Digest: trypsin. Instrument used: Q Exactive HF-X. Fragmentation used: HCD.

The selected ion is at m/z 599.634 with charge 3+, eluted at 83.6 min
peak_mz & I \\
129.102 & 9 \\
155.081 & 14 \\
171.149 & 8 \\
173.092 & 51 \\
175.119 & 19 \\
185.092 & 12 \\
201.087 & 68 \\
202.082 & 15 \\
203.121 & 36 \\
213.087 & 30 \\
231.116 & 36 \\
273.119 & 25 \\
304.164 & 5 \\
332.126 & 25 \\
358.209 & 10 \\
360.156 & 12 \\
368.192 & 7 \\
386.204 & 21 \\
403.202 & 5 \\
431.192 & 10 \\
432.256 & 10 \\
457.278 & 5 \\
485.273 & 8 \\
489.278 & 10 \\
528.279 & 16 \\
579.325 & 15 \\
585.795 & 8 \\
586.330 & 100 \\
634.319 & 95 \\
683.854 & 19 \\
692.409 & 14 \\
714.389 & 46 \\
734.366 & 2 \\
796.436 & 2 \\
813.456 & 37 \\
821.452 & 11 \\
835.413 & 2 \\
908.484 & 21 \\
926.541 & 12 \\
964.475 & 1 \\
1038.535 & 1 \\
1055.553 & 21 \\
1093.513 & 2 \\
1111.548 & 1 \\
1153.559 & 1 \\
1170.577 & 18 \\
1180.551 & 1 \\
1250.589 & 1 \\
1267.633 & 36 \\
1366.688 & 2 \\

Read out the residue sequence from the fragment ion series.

From precursor m/z 599.634 and charge 3+, the neutral mass comes to 1795.880 Da.

Stepping through the y ions from the C-terminus, beginning from water plus a proton (19.018):
y1 175.119: +156.101 = R
y2 304.164: +129.045 = E
y3 432.256: +128.092 = K
y4 579.325: +147.069 = F
y5 692.409: +113.084 = L/I
y6 821.452: +129.043 = E
y7 908.484: +87.032 = S
y8 1055.553: +147.069 = F
y9 1170.577: +115.024 = D
y10 1267.633: +97.056 = P
y11 1366.688: +99.055 = V
Remaining mass between the last y ion and MH+: 430.20 = a gap, not read here

b series, N-terminal residue first, counted from a proton (1.007):
b2 201.087: +200.080 = possibly A + E, or C + P
b3 332.126: +131.039 = M
b4 431.192: +99.066 = V

Combined: [gap 200.080]MVVPDFSELFKER. These steps give only the mass of each gap. L is written for L/I.

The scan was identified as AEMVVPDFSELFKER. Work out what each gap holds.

Gap 200.080 -> AE (200.080)
The peptide's calculated mass is 1795.881 Da.

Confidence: 0.99
Ions assigned:
m/z 173.09: a2
m/z 175.12: y1
m/z 185.09: internal PD-28
m/z 201.09: b2
m/z 203.12: internal MV-28
m/z 213.09: internal PD
m/z 231.12: internal MV
m/z 304.16: y2
m/z 332.13: b3
m/z 360.16: internal EMV
m/z 403.20: a4
m/z 431.19: b4
m/z 432.26: y3
m/z 528.28: y8^2+
m/z 579.33: y4
m/z 585.80: y9^2+
m/z 634.32: y10^2+
m/z 683.85: y11^2+
m/z 692.41: y5
m/z 821.45: y6
m/z 908.48: y7
m/z 1055.55: y8
m/z 1153.56: y9-17
m/z 1170.58: y9
m/z 1267.63: y10
m/z 1366.69: y11